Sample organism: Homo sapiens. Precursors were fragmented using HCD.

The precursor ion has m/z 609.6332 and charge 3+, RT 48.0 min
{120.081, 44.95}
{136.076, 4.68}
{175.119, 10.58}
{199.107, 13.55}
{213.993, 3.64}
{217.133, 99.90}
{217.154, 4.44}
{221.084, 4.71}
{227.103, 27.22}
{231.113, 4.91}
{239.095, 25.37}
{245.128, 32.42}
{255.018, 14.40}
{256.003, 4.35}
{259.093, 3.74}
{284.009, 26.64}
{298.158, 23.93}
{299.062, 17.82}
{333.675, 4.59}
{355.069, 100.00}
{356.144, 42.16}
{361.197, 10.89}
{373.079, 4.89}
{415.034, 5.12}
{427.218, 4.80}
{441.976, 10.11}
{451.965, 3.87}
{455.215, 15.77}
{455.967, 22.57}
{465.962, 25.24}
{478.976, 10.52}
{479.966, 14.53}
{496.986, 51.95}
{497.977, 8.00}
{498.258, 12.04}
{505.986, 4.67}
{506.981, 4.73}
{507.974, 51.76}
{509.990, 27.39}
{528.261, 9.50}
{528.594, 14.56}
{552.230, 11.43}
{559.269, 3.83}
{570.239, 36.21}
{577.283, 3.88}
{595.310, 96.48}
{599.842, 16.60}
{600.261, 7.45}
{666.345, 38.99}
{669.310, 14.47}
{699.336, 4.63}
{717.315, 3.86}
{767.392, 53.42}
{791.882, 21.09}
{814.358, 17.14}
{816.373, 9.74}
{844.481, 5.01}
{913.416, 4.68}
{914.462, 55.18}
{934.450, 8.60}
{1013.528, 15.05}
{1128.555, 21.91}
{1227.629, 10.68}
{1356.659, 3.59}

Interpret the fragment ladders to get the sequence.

From precursor m/z 609.6332 and charge 3+, the neutral mass comes to 1825.878 Da.

y series (read from the C-terminus; start 19.018, water plus a proton):
y1 175.119: +156.101 = R
y2 361.197: +186.078 = W
y3 498.258: +137.061 = H
y4 595.310: +97.052 = P
y5 666.345: +71.035 = A
y6 767.392: +101.047 = T
y7 914.462: +147.070 = F
y8 1013.528: +99.066 = V
y9 1128.555: +115.027 = D
y10 1227.629: +99.074 = V
y11 1356.659: +129.030 = E
Difference between MH+ and the last y ion: 470.23 = a gap that this step does not resolve

Stepping through the b ions from the N-terminus, beginning from a proton (1.007):
b2 245.128: +244.121 = a gap that fits F + P, or L/I + M (order open)
b ion 600.261: +355.133 = a gap that this step does not resolve
b ion 699.336: +99.075 = V
b ion 814.358: +115.022 = D
b ion 913.416: +99.058 = V

The complement of y 1356.659 lies 226.11 from b 245.128: a gap that fits E + P (order open)

That gives (244.121 Da)(226.11 Da)EVDVFTAPHWR; these steps do not settle the rest.

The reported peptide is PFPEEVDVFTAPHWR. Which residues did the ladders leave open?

Gap 244.121 -> PF (244.121)
Gap 226.11 -> PE (226.095)
The whole peptide comes to 1825.879 Da, against 1825.878 measured.

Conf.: near certain, 99%
Annotation: 175.119 [y1+ +R]; 361.197 [y2+ +W]; 498.258 [y3+ +H]; 595.310 [y4+ +P]; 298.158 [y4++]; 666.345 [y5+ +A]; 333.675 [y5++]; 767.392 [y6+ +T]; 914.462 [y7+ +F]; 1013.528 [y8+ +V]; 1128.555 [y9+ +D]; 1227.629 [y10+ +V]; 1356.659 [y11+ +E]; 791.882 [y13++ +PE]; 528.261 [y13+++]; 577.283 [y14+++ +F]; 245.128 [b2+ +PF]; 600.261 [b5+ +PEE]; 699.336 [b6+ +V]; 814.358 [b7+ +D]; 913.416 [b8+ +V]; 217.133 [a2+]; 199.107 [internal-PE-CO]; 227.103 [internal-PE]; 259.093 [internal-EE]; 356.144 [internal-PEE]; 455.215 [internal-PEEV]; 570.239 [internal-PEEVD]; 669.310 [internal-PEEVDV]; 120.081 [imm F]; 528.594 [y13+++ iso1]